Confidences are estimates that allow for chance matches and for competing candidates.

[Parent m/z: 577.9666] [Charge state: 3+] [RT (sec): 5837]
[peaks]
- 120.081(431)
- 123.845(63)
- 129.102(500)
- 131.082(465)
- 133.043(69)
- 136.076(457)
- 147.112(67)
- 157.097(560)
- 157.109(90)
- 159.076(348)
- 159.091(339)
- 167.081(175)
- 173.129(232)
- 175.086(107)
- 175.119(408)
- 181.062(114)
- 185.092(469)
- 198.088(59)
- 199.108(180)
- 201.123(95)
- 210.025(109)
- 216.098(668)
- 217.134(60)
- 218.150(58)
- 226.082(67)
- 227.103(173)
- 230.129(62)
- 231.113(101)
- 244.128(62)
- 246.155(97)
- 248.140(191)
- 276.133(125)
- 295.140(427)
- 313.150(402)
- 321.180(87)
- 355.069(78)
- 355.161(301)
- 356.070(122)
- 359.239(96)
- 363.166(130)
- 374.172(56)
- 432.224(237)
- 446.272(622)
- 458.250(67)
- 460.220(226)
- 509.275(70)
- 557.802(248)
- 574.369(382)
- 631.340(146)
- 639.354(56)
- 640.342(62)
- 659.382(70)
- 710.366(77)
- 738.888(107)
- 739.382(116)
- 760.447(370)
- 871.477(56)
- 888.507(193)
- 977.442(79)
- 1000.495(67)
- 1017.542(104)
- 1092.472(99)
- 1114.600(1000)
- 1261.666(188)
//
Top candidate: ASPSQFPEQWKSLAR
Confidence: very strong, 99%
PTMs: none
Calculated monoisotopic mass: 1730.8740 Da
Precursor error: +2.3 ppm
Backbone bonds with an ion: 12 of 14
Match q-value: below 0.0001
Species: Leishmania tarentolae
Precursor neutral mass: 1730.878 Da
Fragment ions: {"120.081": "immonium F", "131.082": "a2", "157.097": "int(SP-CO)", "157.109": "y1-H2O", "159.076": "b2", "159.091": "immonium W", "167.081": "int(SP-H2O)", "173.129": "int(SL-CO)", "175.119": "y1", "185.092": "int(SP)", "198.088": "int(SQ-H2O)", "199.108": "int(PE-CO)", "201.123": "int(SL)", "216.098": "int(SQ)", "227.103": "int(PE)", "246.155": "y2", "248.140": "int(QF-CO)", "276.133": "int(QF)", "295.140": "int(PSQ-H2O)", "313.150": "int(PSQ)", "355.161": "int(PEQ)", "359.239": "y3", "363.166": "int(SQF)", "374.172": "int(FPE)", "446.272": "y4", "460.220": "int(PSQF)", "509.275": "y8^2+", "557.802": "y9^2+", "574.369": "y5", "631.340": "y10^2+", "738.888": "y12^2+", "760.447": "y6", "871.477": "y7-NH3", "888.507": "y7", "1017.542": "y8", "1114.600": "y9", "1261.666": "y10"}

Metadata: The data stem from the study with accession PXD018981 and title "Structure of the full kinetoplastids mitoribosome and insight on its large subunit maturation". Species in the dataset: Leishmania tarentolae and Trypanosoma cruzi cruzi. Proteolytic enzyme: trypsin. Measured on Q Exactive (HCD).